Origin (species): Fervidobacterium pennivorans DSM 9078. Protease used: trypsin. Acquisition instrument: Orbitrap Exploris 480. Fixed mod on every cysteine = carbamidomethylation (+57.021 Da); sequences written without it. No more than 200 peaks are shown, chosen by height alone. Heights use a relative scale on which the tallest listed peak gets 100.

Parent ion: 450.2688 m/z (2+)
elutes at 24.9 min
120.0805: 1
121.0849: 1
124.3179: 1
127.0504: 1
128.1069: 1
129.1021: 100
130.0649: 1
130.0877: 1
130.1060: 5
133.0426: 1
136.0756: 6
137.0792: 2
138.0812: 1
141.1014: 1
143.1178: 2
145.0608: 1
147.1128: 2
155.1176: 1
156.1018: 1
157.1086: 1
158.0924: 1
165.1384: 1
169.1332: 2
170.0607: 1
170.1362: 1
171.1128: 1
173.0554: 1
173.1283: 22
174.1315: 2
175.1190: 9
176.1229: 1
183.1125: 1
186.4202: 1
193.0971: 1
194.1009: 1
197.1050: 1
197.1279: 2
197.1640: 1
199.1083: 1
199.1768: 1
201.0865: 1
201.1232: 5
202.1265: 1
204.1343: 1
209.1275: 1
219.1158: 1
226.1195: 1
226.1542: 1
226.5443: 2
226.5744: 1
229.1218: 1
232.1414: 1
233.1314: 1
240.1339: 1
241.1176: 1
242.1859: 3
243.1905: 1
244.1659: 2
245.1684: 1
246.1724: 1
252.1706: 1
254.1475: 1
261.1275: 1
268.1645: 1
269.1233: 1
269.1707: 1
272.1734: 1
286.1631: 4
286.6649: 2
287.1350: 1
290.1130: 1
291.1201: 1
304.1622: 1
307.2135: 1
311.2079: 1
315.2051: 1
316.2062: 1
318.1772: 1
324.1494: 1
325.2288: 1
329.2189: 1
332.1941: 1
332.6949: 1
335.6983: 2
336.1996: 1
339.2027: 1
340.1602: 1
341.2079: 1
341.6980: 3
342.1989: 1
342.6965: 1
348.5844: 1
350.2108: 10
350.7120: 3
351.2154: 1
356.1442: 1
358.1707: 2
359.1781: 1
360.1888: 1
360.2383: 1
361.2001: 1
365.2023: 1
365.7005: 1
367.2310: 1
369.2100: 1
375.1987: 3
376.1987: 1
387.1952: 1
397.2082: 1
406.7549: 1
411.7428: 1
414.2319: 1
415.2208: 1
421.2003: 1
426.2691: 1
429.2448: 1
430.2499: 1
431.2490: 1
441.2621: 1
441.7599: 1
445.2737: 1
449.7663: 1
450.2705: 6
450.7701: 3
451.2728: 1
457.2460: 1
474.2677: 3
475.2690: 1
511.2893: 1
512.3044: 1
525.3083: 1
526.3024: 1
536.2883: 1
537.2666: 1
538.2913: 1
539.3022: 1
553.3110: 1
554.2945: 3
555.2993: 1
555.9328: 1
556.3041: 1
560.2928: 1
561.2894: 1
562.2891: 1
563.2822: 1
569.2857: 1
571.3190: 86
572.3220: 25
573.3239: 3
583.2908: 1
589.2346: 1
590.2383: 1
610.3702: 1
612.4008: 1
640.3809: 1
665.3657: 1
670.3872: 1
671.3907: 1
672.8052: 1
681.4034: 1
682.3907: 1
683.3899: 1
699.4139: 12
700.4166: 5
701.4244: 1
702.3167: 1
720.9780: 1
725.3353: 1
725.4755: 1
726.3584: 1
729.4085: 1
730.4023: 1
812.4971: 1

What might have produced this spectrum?
SLKPVAER
Confidence in the match: firm, 99%

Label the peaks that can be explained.
143.1178 internal-VA-CO, 157.1086 y1-H2O, 158.0924 y1-NH3, 169.1332 internal-PV-CO, 170.1362 internal-PV-CO iso1, 171.1128 internal-VA, 173.1283 a2, 174.1315 a2 iso1, 175.1190 y1, 176.1229 y1 iso1, 183.1125 b2-H2O, 197.1279 internal-PV, 201.0865 internal-AE, 201.1232 b2, 202.1265 b2 iso1, 226.1542 internal-KP, 229.1218 y4-NH3++, 242.1859 internal-LK, 243.1905 internal-LK iso1, 268.1645 internal-PVA, 269.1707 internal-PVA iso1, 286.1631 y5++, 286.6649 y5++ iso1, 287.1350 y2-NH3, 304.1622 y2, 311.2079 b3-H2O, 329.2189 b3, 341.2079 y6-H2O++, 341.6980 y6-NH3++, 342.1989 y6-NH3++ iso1, 350.2108 y6++, 350.7120 y6++ iso1, 351.2154 y6++ iso2, 358.1707 y3-NH3, 375.1987 y3, 376.1987 y3 iso1, 397.2082 internal-PVAE, 406.7549 y7++, 426.2691 b4, 441.2621 precursor-H2O++, 441.7599 precursor-H2O++ iso1, 450.2705 precursor++, 450.7701 precursor++ iso1, 451.2728 precursor++ iso2, 474.2677 y4, 475.2690 y4 iso1, 553.3110 y5-H2O, 554.2945 y5-NH3, 555.2993 y5-NH3 iso1, 556.3041 y5-NH3 iso2, 571.3190 y5, 572.3220 y5 iso1, 573.3239 y5 iso2, 681.4034 y6-H2O, 682.3907 y6-NH3, 683.3899 y6-NH3 iso1, 699.4139 y6, 700.4166 y6 iso1, 701.4244 y6 iso2, 812.4971 y7

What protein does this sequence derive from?
Phosphoglycerate kinase (pgk, H9UA74), residues 72 to 79.

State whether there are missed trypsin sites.
No site was missed.

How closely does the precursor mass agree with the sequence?
The error is -0.6 ppm relative to the theoretical m/z of 450.2691.